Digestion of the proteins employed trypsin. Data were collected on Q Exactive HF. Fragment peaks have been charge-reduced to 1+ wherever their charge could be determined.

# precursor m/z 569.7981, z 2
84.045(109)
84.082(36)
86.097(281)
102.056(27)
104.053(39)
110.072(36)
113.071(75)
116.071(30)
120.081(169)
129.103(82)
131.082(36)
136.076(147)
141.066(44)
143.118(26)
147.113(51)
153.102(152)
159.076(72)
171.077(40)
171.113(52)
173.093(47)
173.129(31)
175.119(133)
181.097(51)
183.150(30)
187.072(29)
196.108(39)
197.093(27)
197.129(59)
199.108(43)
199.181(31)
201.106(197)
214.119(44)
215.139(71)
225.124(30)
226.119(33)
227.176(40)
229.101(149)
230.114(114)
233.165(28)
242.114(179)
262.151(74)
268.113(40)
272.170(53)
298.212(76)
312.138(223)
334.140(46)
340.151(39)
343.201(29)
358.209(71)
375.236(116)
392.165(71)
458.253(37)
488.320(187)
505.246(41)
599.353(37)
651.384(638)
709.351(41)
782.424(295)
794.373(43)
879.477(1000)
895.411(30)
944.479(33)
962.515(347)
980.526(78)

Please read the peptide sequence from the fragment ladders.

Precursor record: m/z 569.7981 | charge 2+ | neutral mass 1137.582 Da.

y ladder from the C-terminus, baseline water + proton = 19.018:
y1 175.119: +156.101 = R
y2 262.151: +87.032 = S
y3 375.236: +113.085 = L/I
y4 488.320: +113.084 = L/I
y5 651.384: +163.064 = Y
y6 782.424: +131.040 = M
y7 879.477: +97.053 = P
y8 980.526: +101.049 = T
Final y -> MH+: 158.06 = possibly A + S, or G + T

Reading, N- to C-terminus: [158.06 Da]TPMYLLSR (unresolved stretches are given as masses). L stands for leucine or isoleucine, which have the same mass.

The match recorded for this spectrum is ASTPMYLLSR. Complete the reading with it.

158.06 Da is AS, whose residues add up to 158.069.
Calculated mass 1137.585 Da; observed 1137.582 Da.

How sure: confident
Labelled peaks:
| m/z | ion |
|---|---|
| 879.477 | y7+ |
| 651.384 | y5+ |
| 962.515 | y8-H2O+ |
| 782.424 | y6+ |
| 86.097 | Imm-L/I |
| 201.106 | internal PM-CO |
| 488.320 | y4+ |
| 242.114 | b3-H2O+ |
| 229.101 | internal PM |
| 136.076 | Imm-Y |
| 175.119 | y1+ |
| 375.236 | y3+ |
| 980.526 | y8+ |
| 262.151 | y2+ |
| 159.076 | b2+ |
| 358.209 | y3-NH3+ |
| 392.165 | internal PMY |
| 171.113 | internal TP-CO |
| 181.097 | internal TP-H2O |
| 141.066 | b2-H2O+ |
| 199.108 | internal TP |
| 505.246 | internal PMYL |
| 227.176 | internal LL |
| 104.053 | Imm-M |
| 131.082 | a2+ |
| 199.181 | internal LL-CO |